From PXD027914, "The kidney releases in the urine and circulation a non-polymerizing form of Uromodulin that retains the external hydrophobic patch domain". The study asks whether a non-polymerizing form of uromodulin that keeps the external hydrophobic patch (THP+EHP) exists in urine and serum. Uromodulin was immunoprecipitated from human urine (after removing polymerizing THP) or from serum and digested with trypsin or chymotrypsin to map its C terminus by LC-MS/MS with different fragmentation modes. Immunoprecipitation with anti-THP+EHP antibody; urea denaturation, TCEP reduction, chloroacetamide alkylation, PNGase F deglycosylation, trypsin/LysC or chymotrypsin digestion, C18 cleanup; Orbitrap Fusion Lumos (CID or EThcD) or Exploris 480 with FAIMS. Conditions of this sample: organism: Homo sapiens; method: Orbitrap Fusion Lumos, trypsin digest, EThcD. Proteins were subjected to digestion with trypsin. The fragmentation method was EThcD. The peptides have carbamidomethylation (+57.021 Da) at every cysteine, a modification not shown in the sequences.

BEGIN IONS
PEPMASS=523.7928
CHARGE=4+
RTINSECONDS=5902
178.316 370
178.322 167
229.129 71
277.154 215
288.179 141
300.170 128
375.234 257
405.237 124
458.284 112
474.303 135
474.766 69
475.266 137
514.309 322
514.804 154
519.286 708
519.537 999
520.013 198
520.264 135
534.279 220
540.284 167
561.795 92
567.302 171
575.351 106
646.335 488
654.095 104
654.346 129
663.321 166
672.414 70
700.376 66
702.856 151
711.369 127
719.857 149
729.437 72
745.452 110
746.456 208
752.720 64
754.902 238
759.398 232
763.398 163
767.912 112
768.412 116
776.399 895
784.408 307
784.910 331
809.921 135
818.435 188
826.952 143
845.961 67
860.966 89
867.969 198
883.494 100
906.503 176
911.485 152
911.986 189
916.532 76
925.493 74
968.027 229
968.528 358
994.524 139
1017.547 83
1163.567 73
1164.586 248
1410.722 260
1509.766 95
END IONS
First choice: FYLRPHYQLEGLTVSLR
Confidence in the match: 0.90
Could also be: nothing close
Mods: none
Calculated monoisotopic mass: 2091.1265 Da
Precursor mass error: +7.4 ppm
Explained intensity: 45%
Bonds covered: 12 of 16
Neutral mass: 2091.142 Da
Residues whose order the peaks leave open: F1-Y2, R4-P5, H6-Y7, L9-E10
Matched peaks: 375.23 (y3); 474.30 (y4); 575.35 (y5); 288.18 (y5++); 745.45 (y7); 458.28 (z4); 672.41 (z6); 729.44 (z7); 700.38 (z12++); 826.95 (z14++); 883.49 (z15++); 702.86 (b11++); 759.40 (b12++); 809.92 (b13++); 540.28 (b13+++); 994.52 (c7); 561.80 (c8++); 711.37 (c11++); 767.91 (c12++); 818.44 (c13++); 867.97 (c14++); 911.49 (c15++); 968.03 (c16++); 519.29 (precursor-H2O++++); 519.54 (precursor-NH3++++); 768.41 (c12++ isotope); 911.99 (c15++ isotope); 968.53 (c16++ isotope)